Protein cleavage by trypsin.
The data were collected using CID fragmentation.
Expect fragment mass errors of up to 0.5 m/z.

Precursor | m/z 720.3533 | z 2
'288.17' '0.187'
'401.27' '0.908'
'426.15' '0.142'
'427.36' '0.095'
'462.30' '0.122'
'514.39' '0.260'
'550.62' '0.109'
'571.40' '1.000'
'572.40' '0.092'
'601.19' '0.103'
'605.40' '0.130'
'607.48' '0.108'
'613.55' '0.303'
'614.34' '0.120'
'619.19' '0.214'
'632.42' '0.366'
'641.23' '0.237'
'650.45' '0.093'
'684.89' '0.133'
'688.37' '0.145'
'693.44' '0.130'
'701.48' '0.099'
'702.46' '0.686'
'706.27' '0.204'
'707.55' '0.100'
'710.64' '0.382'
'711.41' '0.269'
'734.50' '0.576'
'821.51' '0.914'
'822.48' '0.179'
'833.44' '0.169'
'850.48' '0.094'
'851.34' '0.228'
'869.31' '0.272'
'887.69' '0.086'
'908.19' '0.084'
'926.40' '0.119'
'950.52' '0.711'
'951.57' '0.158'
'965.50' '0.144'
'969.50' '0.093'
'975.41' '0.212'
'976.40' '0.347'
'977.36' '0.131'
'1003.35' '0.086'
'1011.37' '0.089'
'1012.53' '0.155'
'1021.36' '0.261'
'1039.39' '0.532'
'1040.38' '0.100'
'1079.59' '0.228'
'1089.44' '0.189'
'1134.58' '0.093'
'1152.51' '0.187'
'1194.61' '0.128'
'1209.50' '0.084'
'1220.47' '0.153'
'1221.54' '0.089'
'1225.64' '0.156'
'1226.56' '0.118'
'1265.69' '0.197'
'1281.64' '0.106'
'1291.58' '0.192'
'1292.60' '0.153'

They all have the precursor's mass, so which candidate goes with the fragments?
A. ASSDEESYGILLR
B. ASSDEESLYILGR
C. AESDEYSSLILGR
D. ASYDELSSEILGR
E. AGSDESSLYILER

A, i.e. ASSDEESYGILLR. How many b and y ions match? 19 for A, 11 for B, 7 for C, 5 for D and 3 for E.

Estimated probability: 99%
Peak identities:
* 288.17 = y2
* 401.27 = y3
* 514.39 = y4
* 571.40 = y5
* 572.40 = y5 iso1
* 601.19 = b6-H2O
* 619.19 = b6
* 632.42 = y11-H2O 2+
* 684.89 = y12 2+
* 706.27 = b7
* 734.50 = y6
* 821.51 = y7
* 822.48 = y7 iso1
* 851.34 = b8-H2O
* 869.31 = b8
* 926.40 = b9
* 950.52 = y8
* 951.57 = y8 iso1
* 1021.36 = b10-H2O
* 1039.39 = b10
* 1040.38 = b10 iso1
* 1079.59 = y9
* 1134.58 = b11-H2O
* 1152.51 = b11
* 1194.61 = y10
* 1265.69 = b12
* 1281.64 = y11